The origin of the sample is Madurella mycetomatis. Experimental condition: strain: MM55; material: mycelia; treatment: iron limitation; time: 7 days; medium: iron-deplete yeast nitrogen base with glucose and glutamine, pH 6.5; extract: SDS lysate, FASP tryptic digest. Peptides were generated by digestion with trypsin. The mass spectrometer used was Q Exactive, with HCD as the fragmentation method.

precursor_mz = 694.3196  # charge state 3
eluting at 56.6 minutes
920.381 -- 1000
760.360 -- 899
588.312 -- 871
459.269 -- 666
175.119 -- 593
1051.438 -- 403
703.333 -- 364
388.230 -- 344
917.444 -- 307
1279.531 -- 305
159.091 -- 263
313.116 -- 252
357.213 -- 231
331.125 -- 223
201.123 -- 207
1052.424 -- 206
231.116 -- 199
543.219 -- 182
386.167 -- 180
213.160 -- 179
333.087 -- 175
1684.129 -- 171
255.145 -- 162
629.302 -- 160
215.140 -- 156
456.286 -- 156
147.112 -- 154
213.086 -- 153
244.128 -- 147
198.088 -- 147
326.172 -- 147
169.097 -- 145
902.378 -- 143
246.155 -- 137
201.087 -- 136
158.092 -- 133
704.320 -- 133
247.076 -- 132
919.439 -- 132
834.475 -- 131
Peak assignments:
175.119  y1
246.155  y2
388.230  y4
459.269  y5
588.312  y6
703.333  y7
760.360  y8
920.381  y9
1051.438  y10
1279.531  y12
704.320  y13++
331.125  b4
917.444  b9
158.092  y1-NH3
902.378  y9-H2O
198.088  b3-H2O
313.116  b4-H2O
543.219  b6-H2O
201.087  internal EA
213.160  internal VI
231.116  internal MV
244.128  internal KD
247.076  internal DM
333.087  internal C(cam)GD
357.213  internal IKD
ID: GGTDMVIKDIMC(cam)GDEAAAAR
Chance of being right: 99%
Mods: carbamidomethylation on C12
Molecular formula: C83H141N25O31S3
Calculated mass: 2079.9387 Da
Matched intensity: 77%
Bonds covered: 13 of 19
Protein match: Actin-related protein 2 (MMYC01_207413, A0A175VXM9)
Location: 45-64
Organism: Madurella mycetomatis
Precursor neutral mass: 2079.937 Da
Order not shown by the fragments: G1-D4, M5-I7